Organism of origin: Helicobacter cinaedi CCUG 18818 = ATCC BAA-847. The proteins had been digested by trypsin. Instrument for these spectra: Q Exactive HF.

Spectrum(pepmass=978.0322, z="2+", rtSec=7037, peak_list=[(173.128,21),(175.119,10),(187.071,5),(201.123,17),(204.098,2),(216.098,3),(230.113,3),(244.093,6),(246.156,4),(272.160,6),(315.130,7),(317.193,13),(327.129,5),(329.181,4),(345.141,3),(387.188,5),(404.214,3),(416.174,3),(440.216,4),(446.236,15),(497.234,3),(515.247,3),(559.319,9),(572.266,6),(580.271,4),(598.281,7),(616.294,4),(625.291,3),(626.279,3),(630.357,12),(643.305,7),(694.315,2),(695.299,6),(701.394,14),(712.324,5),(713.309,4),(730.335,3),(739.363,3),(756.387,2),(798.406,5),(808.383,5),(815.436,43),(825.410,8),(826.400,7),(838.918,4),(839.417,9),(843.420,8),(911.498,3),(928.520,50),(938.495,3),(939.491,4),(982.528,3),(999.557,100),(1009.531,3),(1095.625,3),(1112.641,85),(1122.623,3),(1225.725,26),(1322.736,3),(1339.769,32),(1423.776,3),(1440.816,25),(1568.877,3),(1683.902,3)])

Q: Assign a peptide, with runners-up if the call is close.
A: SIADQTNLLALNAAIEAAR [99%]

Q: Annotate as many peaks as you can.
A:
175.119 y1
246.156 y2
317.193 y3
446.236 y4
559.319 y5
630.357 y6
701.394 y7
815.436 y8
928.520 y9
999.557 y10
1112.641 y11
1225.725 y12
1339.769 y13
1440.816 y14
1568.877 y15
1683.902 y16
201.123 b2
272.160 b3
387.188 b4
515.247 b5
616.294 b6
730.335 b7
843.420 b8
798.406 y8-NH3
911.498 y9-NH3
982.528 y10-NH3
1322.736 y13-NH3
497.234 b5-H2O
598.281 b6-H2O
712.324 b7-H2O
713.309 b7-NH3
825.410 b8-H2O
826.400 b8-NH3
938.495 b9-H2O
1009.531 b10-H2O
1122.623 b11-H2O
173.128 a2
187.071 AD internal
216.098 TN internal
230.113 QT internal
244.093 DQ internal
315.130 ADQ internal
327.129 DQT-H2O internal
329.181 TNL internal
345.141 DQT internal
416.174 ADQT internal